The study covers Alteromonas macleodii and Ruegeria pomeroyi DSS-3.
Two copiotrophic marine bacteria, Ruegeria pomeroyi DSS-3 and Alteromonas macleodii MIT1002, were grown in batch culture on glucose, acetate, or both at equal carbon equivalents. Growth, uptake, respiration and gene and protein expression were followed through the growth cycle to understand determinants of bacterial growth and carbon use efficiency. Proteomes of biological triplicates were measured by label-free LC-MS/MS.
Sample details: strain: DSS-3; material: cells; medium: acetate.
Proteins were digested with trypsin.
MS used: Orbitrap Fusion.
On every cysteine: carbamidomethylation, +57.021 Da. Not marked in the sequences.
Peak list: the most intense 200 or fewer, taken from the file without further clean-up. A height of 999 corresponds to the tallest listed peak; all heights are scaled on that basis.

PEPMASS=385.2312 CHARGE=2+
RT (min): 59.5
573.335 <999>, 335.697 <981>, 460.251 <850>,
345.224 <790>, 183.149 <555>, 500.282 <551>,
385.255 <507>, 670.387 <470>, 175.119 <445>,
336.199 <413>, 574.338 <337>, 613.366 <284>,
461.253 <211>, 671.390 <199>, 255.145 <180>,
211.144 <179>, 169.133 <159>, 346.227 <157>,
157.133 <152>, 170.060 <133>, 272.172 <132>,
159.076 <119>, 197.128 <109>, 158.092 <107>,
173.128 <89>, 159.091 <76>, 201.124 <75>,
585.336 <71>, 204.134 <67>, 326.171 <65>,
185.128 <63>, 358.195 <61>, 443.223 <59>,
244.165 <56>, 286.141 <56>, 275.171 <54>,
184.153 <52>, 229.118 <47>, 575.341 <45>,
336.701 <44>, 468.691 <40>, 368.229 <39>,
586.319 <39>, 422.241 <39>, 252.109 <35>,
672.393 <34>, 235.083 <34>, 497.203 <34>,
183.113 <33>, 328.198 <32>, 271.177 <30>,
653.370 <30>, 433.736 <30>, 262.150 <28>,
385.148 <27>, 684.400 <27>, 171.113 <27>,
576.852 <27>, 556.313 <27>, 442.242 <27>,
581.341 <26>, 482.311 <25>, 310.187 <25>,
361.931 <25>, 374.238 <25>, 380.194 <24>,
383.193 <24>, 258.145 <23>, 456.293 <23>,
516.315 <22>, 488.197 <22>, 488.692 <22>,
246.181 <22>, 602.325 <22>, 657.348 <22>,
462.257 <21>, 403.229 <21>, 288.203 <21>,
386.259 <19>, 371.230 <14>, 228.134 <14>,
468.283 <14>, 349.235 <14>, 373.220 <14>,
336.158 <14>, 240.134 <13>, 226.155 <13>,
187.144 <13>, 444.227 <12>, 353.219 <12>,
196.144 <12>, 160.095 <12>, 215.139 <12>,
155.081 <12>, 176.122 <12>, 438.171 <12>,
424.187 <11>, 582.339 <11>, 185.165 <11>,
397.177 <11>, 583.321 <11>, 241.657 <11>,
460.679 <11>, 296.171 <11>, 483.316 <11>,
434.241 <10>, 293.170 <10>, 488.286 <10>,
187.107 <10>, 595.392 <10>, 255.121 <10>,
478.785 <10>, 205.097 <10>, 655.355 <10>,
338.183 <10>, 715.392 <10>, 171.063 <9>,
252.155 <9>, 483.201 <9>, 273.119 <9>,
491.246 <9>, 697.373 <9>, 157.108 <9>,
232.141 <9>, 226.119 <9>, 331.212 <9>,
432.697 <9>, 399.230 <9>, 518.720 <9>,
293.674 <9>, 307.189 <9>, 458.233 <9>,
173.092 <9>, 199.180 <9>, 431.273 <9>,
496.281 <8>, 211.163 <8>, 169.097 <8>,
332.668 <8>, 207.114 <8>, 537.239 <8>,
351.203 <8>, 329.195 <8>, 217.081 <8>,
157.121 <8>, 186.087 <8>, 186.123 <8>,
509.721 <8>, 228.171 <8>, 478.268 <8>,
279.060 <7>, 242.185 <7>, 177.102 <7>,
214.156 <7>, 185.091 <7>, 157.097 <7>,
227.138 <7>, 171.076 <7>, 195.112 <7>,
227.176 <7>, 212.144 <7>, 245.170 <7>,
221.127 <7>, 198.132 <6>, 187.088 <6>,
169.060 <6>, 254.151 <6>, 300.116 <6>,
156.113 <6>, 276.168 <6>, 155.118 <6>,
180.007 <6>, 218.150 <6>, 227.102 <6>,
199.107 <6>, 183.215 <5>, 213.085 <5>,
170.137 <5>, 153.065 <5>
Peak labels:
- y1-H2O, 157.108
- y1-NH3, 158.092
- a2, 169.133
- a2+i, 170.137
- int. GL, 171.113
- y1, 175.119
- y1+i, 176.122
- int. PL-CO, 183.149
- int. PL-CO+i, 184.153
- b2, 197.128
- b2+i, 198.132
- int. LD-CO, 201.124
- int. PL, 211.144
- int. LD, 229.118
- y2-NH3, 271.177
- int. LDG, 286.141
- y2, 288.203
- int. PLD, 326.171
- y3-NH3, 328.198
- y6^2, 335.697
- y6^2+i, 336.199
- y6^2+2i, 336.701
- y3, 345.224
- y3+i, 346.227
- int. PLDG, 383.193
- y4-H2O, 442.242
- y4-NH3, 443.223
- y4-NH3+i, 444.227
- y4, 460.251
- y4+i, 461.253
- y4+2i, 462.257
- y5-NH3, 556.313
- y5, 573.335
- y5+i, 574.338
- y5+2i, 575.341
- y6, 670.387
- y6+i, 671.390
- y6+2i, 672.393
Best hit: VPLDGLR
Confidence: 0.99
Theoretical neutral mass: 768.4494 Da
Mass error: -2.0 ppm
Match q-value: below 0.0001
Protein's organism: Ruegeria pomeroyi
Residues whose order the peaks leave open: none